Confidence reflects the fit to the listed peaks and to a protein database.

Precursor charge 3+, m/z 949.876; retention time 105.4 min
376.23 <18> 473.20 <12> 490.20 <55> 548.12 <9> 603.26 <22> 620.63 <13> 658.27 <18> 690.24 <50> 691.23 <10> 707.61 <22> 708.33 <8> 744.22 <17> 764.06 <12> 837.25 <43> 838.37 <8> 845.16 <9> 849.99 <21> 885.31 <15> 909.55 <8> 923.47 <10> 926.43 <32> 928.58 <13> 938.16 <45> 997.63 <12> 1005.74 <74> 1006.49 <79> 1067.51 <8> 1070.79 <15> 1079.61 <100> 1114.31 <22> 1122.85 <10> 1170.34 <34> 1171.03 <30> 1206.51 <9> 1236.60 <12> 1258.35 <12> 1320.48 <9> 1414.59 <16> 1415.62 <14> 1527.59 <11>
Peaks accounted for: y1 376.23 | y2 490.20 | y3 603.26 | y4 690.24 | y5 837.25 | y9 1206.51 | y10 1320.48 | b3 548.12 | b5 744.22 | b6 845.16 | b11++ 658.27 | b12 1414.59 | b12++ 707.61 | b13 1527.59 | b15++ 849.99 | b16++ 885.31 | b18++ 1006.49 | b19++ 1079.61 | b20++ 1122.85 | b22++ 1236.60 | b7-H2O 926.43 | b21-H2O++ 1170.34 | y2-NH3 or b7++ 473.20 | y4 isotope 691.23 | y5 isotope 838.37 | b12 isotope 1415.62
Candidate sequences:
- (+229.16)-GFNPVTVNSLGVLNGAQLFSLNK(+229.16) (0.99)
Chemical formula: C124[13C]8H213N31[15N]2O36
Matched intensity: 70%
Source protein: Epidermal growth factor receptor kinase substrate 8 (Eps8, Q08509)
Protein positions: 737-759
Taxon: Mus musculus
Residues whose order the peaks leave open: G1-N3, P4-V5, V7-G11, Q17-L18

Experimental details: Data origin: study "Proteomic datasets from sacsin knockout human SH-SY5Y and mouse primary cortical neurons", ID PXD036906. Derived from Mus musculus. Proteins were proteolysed with trypsin. These are CID spectra. Fragments were measured at unit resolution, so match them within 0.5 m/z.